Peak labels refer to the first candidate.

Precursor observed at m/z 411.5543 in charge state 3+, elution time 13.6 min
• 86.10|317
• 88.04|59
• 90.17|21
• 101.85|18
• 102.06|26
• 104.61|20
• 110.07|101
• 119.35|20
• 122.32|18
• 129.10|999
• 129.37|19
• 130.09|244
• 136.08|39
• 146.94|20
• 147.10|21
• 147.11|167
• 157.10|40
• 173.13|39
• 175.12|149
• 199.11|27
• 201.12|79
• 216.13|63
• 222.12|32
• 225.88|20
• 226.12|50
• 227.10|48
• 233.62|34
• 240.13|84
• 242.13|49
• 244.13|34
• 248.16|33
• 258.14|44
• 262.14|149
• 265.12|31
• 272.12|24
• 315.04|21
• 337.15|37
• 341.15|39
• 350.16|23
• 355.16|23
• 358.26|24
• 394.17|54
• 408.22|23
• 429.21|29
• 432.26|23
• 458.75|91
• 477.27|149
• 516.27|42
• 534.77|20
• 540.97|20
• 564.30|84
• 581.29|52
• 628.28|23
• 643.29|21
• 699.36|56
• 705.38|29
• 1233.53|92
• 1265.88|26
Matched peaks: {"immonium L/I": 86.10, "immonium D": 88.04, "immonium E": 102.06, "y1-H2O": 129.10, "y1-NH3": 130.09, "y1": 147.11, "b2-H2O": 240.13, "y2-H2O": 244.13, "b2": 258.14, "y2": 262.14, "internal GVD": 272.12, "b3-NH3": 355.16, "b4": 429.21, "y4": 477.27, "y6": 705.38}
Possible sequences:
#1 KENGVDLSKDK | 99%
Modifications: none; Molecular formula: C51H89N15O20; Calculated mass: 1231.6408 Da; Precursor error: +0.2 ppm; Share of listed intensity explained: 57%; Bond coverage: 6 of 10; Protein: Chaperone protein DnaK (dnaK, P05646); Protein positions: 216-226; Species: Priestia megaterium; Observed mass: 1231.641 Da; Order not shown by the fragments: K1-E2, N3-G4, D6-L7, S8-K9

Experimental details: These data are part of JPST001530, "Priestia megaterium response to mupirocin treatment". Source species: Priestia megaterium NBRC 15308 = ATCC 14581. Conditions of this sample: strain: NBRC 15308 (ATCC 14581). The protease here was trypsin. The instrument was Q Exactive.